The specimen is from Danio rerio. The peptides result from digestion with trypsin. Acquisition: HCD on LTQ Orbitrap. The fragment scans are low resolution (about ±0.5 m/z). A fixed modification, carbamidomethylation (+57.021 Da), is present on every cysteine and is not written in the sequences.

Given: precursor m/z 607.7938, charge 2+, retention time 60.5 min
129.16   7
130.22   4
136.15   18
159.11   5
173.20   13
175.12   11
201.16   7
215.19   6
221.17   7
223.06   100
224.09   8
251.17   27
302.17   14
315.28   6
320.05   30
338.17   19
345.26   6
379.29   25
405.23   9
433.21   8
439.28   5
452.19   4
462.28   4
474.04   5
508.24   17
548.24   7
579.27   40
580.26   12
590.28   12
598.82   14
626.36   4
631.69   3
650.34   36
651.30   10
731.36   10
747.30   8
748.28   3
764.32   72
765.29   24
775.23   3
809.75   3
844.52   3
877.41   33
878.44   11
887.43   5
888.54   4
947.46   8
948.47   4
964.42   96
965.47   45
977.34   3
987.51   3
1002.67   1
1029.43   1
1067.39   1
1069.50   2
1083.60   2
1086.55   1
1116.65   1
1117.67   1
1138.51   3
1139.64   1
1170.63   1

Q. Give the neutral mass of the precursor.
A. 1213.573 Da, from (m/z − 1.00728) × 2.

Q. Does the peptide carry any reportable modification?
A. No, nothing to report.

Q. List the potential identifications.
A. SYSLNAAEGFR
Match probability: 0.99

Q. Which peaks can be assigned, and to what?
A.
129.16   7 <n/a>
130.22   4 <n/a>
136.15   18 <imm(Y)>
159.11   5 <n/a>
173.20   13 <n/a>
175.12   11 <y(1)>
201.16   7 <n/a>
215.19   6 <n/a>
221.17   7 <n/a>
223.06   100 <a(2)>
224.09   8 <n/a>
251.17   27 <b(2)>
302.17   14 <n/a>
315.28   6 <n/a>
320.05   30 <b(3)-18>
338.17   19 <b(3)>
345.26   6 <n/a>
379.29   25 <y(3)>
405.23   9 <n/a>
433.21   8 <b(4)-18>
439.28   5 <y(8)(2+)>
452.19   4 <n/a>
462.28   4 <n/a>
474.04   5 <n/a>
508.24   17 <y(4)>
548.24   7 <b(5)-17>
579.27   40 <y(5)>
580.26   12 <y(5) M+1>
590.28   12 <n/a>
598.82   14 <p-18(2+)>
626.36   4 <n/a>
631.69   3 <n/a>
650.34   36 <y(6)>
651.30   10 <y(6) M+1>
731.36   10 <n/a>
747.30   8 <y(7)-17>
748.28   3 <y(7)-17 M+1>
764.32   72 <y(7)>
765.29   24 <y(7) M+1>
775.23   3 <n/a>
809.75   3 <n/a>
844.52   3 <n/a>
877.41   33 <y(8)>
878.44   11 <y(8) M+1>
887.43   5 <n/a>
888.54   4 <n/a>
947.46   8 <y(9)-17>
948.47   4 <y(9)-17 M+1>
964.42   96 <y(9)>
965.47   45 <y(9) M+1>
977.34   3 <n/a>
987.51   3 <n/a>
1002.67   1 <n/a>
1029.43   1 <n/a>
1067.39   1 <n/a>
1069.50   2 <n/a>
1083.60   2 <n/a>
1086.55   1 <n/a>
1116.65   1 <n/a>
1117.67   1 <n/a>
1138.51   3 <n/a>
1139.64   1 <n/a>
1170.63   1 <n/a>

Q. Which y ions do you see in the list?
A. y1, y3, y4, y5, y6, y7, y8 and y9.

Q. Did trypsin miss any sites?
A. No site was missed.

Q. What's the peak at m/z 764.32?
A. The ion y(7) accounts for m/z 764.32: the last 7 residues (NAAEGFR), charge 1+.

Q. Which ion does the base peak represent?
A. That's a(2) at m/z 223.06, in other words the first 2 residues (SY), charge 1+, minus CO.